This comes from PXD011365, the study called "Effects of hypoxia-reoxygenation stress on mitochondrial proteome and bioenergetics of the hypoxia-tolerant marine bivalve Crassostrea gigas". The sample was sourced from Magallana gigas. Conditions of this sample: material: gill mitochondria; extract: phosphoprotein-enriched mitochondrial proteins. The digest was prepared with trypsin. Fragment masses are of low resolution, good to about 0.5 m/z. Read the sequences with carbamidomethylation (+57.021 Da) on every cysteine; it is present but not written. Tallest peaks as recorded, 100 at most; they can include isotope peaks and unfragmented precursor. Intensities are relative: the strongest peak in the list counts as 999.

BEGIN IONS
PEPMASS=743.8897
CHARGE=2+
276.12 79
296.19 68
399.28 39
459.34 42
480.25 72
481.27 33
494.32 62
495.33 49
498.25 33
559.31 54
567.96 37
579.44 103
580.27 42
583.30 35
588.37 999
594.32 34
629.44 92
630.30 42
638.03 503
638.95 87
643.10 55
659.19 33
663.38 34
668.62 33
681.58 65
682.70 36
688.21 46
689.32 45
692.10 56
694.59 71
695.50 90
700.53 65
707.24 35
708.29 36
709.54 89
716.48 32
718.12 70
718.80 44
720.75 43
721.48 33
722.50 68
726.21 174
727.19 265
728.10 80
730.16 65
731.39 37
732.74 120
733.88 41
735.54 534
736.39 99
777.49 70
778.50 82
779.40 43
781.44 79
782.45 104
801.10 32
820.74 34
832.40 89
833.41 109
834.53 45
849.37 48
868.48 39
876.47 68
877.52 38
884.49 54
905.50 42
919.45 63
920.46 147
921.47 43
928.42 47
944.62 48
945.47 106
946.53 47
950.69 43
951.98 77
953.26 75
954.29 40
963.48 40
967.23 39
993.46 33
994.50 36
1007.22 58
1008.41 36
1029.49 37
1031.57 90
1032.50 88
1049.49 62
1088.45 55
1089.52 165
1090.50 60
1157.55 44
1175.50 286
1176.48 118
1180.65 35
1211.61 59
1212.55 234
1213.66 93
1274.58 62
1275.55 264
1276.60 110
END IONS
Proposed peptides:
- VIGEGSYSTVYLAK (99%)
Theoretical neutral mass: 1485.7715 Da; Matched intensity: 12%; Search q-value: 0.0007; Neutral mass: 1485.765 Da
Annotated peaks:
638.03: y12++
1031.57: y9
781.44: y7
876.47: b9-H2O
494.32: y4
1274.58: y12
944.62: y8
399.28: b4
877.52: b9-H2O iso1
993.46: b10